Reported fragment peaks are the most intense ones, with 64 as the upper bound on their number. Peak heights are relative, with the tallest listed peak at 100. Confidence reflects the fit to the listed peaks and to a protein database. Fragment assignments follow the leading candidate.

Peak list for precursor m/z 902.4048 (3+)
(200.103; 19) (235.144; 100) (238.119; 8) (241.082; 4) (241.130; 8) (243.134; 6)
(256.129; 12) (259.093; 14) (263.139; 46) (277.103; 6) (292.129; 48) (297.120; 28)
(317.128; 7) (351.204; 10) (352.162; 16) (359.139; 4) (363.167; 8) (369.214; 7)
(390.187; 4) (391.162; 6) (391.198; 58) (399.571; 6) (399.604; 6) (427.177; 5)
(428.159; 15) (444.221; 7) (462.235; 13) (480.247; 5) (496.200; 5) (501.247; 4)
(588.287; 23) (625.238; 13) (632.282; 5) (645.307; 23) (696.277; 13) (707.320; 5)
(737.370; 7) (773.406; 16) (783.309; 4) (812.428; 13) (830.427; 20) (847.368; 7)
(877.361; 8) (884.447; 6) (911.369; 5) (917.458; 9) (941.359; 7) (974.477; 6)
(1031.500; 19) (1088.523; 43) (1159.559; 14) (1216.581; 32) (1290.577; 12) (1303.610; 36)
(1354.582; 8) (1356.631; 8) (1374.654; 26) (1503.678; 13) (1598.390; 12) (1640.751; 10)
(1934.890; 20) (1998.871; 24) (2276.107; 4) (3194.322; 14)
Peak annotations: y2 +EE 277.103 | y3 +I 390.187 | y5 +PT 588.287 | y6 +G 645.307 | y7 +K 773.406 | y8 +G 830.427 | y9 +S 917.458 | y10 +G 974.477 | y11 +G 1031.500 | y12 +G 1088.523 | y13 +A 1159.559 | y14 +G 1216.581 | y15 +S 1303.610 | y16 +A 1374.654 | y17 +E 1503.678 | y18 +H 1640.751 | y22 1998.871 | b2 +VY 263.139 | b3 +Q 391.198 | b4 +A 462.235 | b7 +GGM 707.320 | y2-H2O 259.093 | y16-H2O 1356.631 | b4-H2O 444.221 | b5-H2O 501.247 | a2 235.144 | internal QA 200.103 | internal GPT-H2O 238.119 | internal IE 243.134 | internal GPT 256.129 | internal YQ 292.129 | internal AGGM 317.128 | internal GGMP(ox) 359.139 | internal YQA 363.167 | internal GPTI 369.214 | internal P(ox)GGMH 496.200 | internal P(ox)GGMHE 625.238
Top hit: VYQAGGMP(ox)GGMHEASGAGGGSGKGPTIEE
How sure: very likely
Other candidates: VYQAGGMPGGM(ox)HEASGAGGGSGKGPTIEE [long shot]
Modifications: oxidation on P8
Elemental formula: C111H173N33O42S2
Monoisotopic mass: 2704.1857 Da
Precursor mass error: +2.5 ppm
Intensity explained: 74%
Cleavages seen: 20 of 28
Neutral mass: 2704.193 Da
Peptide ends: one end was not made by the enzyme
Residues whose order the peaks leave open: V1-Y2, G5-M7, P8-M11, P25-T26

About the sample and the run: The sample analysed here came from Schistosoma mansoni. The sample: material: esophageal fragment; time: adult, 45 days after mouse infection. Enzyme used for proteolysis: trypsin.